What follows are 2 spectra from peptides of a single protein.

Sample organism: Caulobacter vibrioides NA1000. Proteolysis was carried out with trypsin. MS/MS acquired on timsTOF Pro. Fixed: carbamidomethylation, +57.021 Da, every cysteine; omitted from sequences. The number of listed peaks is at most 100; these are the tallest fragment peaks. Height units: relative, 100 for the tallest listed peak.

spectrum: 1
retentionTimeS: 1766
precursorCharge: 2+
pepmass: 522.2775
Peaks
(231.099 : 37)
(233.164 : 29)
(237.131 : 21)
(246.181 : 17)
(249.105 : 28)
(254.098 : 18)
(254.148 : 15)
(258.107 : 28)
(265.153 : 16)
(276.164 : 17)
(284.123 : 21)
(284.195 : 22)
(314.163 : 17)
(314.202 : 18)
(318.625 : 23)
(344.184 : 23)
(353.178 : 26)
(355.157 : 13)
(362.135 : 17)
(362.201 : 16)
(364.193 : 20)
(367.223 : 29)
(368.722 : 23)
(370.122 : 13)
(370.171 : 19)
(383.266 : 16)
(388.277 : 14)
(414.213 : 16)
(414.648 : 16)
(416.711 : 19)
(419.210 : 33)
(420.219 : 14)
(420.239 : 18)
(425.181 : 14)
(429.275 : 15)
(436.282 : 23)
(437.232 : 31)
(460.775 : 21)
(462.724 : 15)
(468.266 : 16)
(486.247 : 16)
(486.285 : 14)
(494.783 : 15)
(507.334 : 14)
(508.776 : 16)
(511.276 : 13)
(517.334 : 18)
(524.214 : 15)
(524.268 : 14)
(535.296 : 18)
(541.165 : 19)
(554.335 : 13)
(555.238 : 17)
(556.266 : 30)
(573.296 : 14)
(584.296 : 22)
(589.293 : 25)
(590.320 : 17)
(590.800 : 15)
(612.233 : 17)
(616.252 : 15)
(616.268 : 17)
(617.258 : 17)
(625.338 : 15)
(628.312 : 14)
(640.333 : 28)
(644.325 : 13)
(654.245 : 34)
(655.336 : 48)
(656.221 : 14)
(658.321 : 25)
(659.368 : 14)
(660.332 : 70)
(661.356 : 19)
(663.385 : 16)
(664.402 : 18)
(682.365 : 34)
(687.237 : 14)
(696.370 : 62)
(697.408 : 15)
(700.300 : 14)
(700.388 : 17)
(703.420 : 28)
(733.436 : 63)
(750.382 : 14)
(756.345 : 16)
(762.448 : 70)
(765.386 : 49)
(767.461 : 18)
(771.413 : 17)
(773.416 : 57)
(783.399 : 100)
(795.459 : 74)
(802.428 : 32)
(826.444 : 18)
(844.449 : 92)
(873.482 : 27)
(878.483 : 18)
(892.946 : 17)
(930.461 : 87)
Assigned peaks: 249.105 -> y2 +TE | 419.210 -> y4 +AV | 556.266 -> y5 +H | 655.336 -> y6 +V | 783.399 -> y7 +Q | 930.461 -> y8 +F | 625.338 -> b5 | 696.370 -> b6 +A | 795.459 -> b7 +V | 231.099 -> y2-H2O | 765.386 -> y7-H2O | 878.483 -> b8-H2O | 233.164 -> a2
Possible sequences:
1) LFQVHAVTE (prob. 99%)

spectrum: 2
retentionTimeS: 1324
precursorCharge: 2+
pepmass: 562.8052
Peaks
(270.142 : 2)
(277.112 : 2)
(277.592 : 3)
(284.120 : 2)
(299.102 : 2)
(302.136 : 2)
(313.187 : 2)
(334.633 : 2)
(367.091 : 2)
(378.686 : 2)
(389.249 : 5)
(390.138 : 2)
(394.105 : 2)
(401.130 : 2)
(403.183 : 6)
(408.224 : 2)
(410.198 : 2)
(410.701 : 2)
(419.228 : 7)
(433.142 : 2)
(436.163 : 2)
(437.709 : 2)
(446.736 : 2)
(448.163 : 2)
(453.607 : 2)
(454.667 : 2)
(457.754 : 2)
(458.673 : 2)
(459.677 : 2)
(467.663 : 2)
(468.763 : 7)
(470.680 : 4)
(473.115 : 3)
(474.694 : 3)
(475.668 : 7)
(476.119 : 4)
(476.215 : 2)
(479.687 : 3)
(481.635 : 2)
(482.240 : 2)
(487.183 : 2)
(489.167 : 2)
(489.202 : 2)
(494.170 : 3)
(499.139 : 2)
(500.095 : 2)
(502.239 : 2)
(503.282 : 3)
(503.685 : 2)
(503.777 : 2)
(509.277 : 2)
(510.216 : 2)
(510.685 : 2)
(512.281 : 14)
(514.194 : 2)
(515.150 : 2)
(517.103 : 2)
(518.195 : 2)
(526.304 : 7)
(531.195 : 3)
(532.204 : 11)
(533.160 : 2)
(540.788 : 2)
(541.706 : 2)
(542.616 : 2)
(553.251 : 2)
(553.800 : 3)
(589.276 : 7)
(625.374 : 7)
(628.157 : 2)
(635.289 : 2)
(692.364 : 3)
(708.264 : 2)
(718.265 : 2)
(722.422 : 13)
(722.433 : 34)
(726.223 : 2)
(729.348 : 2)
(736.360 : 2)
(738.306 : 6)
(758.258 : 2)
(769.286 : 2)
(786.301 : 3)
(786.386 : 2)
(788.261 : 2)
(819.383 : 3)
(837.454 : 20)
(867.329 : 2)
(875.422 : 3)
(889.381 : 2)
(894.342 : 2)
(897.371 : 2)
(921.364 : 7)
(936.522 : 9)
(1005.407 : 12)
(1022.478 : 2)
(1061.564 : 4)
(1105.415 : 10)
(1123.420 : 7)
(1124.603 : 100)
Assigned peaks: 389.249 -> y3 +ITR | 526.304 -> y4 +H | 625.374 -> y5 +V | 313.187 -> y5++ | 722.433 -> y6 +P | 837.454 -> y7 +D | 419.228 -> y7++ | 936.522 -> y8 +V | 468.763 -> y8++ | 512.281 -> y9++ +S | 403.183 -> b4 | 736.360 -> b7 +PVH | 509.277 -> y4-NH3 | 503.282 -> y9-H2O++ | 270.142 -> b3-H2O | 553.800 -> prec-H2O++ | 1124.603 -> prec | 284.120 -> internal SVD-H2O | 302.136 -> internal SVD
Possible sequences:
1) TSVDPVHITR (prob. 99%)

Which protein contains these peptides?
2-isopropylmalate synthase (leuA, B8H607).

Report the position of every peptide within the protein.
TSVDPVHITR (269-278), LFQVHAVTE (456-464).

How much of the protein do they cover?
Covered residues: 19/524 (4%).